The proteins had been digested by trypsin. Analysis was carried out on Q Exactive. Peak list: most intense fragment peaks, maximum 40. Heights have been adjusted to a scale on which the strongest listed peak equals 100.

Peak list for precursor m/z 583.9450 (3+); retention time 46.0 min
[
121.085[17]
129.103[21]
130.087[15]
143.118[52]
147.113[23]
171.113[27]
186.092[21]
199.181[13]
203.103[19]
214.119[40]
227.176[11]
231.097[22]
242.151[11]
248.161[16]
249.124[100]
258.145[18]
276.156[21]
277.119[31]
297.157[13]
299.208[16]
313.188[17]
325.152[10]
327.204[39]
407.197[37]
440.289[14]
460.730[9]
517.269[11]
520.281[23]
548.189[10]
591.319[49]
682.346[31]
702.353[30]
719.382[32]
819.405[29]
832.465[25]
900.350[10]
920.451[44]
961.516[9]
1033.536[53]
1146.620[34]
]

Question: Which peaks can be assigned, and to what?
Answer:
147.113  y1
276.156  y2
407.197  y3
520.281  y4
591.319  y5
719.382  y6
832.465  y7
171.113  b2
129.103  y1-H2O
130.087  y1-NH3
258.145  y2-H2O
702.353  y6-NH3
143.118  a2
313.188  internal-LQA

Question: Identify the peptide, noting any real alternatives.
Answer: AVTESDDAELQALMEK
Est. probability: 0.99

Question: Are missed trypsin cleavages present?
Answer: The peptide contains none.

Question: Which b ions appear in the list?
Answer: b2.